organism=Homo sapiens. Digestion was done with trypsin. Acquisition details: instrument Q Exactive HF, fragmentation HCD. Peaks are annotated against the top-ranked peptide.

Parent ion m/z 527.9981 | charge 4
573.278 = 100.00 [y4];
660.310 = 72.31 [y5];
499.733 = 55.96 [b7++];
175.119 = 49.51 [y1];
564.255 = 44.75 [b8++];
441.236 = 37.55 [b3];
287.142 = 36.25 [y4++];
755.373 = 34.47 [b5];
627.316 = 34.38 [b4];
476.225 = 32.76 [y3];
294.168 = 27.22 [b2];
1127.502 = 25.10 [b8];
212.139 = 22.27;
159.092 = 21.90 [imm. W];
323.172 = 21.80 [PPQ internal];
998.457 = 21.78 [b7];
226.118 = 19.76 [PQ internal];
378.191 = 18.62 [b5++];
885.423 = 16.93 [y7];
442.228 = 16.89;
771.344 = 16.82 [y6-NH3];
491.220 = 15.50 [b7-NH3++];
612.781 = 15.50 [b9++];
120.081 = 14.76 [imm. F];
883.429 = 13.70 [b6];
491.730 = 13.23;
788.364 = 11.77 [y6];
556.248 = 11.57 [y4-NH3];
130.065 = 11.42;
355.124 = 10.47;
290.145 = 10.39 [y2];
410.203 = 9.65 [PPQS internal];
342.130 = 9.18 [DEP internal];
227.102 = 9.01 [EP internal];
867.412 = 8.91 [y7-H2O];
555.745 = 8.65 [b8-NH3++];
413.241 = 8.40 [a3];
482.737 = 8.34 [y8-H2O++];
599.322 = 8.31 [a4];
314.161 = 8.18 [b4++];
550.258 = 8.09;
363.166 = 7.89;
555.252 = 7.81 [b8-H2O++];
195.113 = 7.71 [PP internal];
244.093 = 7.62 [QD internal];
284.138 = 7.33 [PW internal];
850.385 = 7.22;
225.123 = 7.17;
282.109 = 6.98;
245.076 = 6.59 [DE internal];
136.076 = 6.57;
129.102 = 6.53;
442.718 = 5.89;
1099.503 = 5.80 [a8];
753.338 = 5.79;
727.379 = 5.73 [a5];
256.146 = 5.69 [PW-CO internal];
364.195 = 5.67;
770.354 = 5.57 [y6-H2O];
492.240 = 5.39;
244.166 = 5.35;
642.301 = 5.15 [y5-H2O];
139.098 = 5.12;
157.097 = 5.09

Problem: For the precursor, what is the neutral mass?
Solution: 2107.963 Da = 4 × (m/z − 1.00728).

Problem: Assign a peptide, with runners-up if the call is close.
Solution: RHFWQQDEPPQSPWDR [very strong]

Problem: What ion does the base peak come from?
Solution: m/z 573.278 is y4: the last 4 residues (PWDR), charge 1+.

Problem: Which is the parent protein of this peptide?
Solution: Apolipoprotein A-I (APOA1, P02647), residues 19 to 34.

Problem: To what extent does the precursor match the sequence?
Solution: The error is +1.0 ppm, given a calculated m/z of 527.9976.

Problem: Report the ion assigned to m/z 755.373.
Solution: Ion: b5. m/z: 755.373. Corresponds to the first 5 residues (RHFWQ), charge 1+.